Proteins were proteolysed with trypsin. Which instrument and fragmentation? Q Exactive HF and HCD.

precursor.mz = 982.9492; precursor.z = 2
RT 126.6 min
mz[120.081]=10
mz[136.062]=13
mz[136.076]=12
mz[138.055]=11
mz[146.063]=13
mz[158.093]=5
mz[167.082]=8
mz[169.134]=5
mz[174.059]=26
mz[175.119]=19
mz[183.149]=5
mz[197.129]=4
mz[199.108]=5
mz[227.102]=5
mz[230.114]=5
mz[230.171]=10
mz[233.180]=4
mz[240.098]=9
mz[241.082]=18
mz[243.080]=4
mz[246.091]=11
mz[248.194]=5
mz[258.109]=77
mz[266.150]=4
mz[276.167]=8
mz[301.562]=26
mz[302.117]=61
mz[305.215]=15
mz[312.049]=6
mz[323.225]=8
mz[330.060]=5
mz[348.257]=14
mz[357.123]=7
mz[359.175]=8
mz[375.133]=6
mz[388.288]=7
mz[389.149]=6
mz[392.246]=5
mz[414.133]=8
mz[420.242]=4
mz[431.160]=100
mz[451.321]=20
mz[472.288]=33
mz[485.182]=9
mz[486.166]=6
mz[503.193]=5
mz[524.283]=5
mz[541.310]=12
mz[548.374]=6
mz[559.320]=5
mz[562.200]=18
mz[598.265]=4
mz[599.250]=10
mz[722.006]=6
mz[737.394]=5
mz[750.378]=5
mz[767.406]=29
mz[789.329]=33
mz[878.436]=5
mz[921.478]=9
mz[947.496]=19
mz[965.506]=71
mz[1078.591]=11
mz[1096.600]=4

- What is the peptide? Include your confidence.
    (ac)-MQEMNLLPTPES(ph)PVTR, fairly high
  (ac)-MQEMNLLPT(ph)PESPVTR, very low

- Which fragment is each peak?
  y1 (175.119), y2 (276.167), y4 (472.288), b1 (174.059), b2 (302.117), b3 (431.160), b4 (562.200), b6 (789.329), y1-NH3 (158.093), y5-H3PO4 (541.310), y7-H3PO4 (767.406), y9-H3PO4 (965.506), y10-H3PO4 (1078.591), b3-NH3 (414.133), a1 (146.063), int PV-CO (169.134), int PV (197.129), int PT (199.108), int PE (227.102), int QE-CO (230.114), int QE-H2O (240.098), int MN (246.091), int QE (258.109), int EMN-H2O (357.123), int MNL (359.175), int EMN (375.133), int QEM (389.149), int QEMN (503.193)

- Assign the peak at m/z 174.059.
  Assignment for m/z 174.059: b1, i.e. the first residue (M), charge 1+.

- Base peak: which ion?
  m/z 431.160 is b3: the first 3 residues (MQE), charge 1+.

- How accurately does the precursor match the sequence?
  By calculation the m/z is 982.9465, which means an error of +2.7 ppm.

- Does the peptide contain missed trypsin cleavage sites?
  None.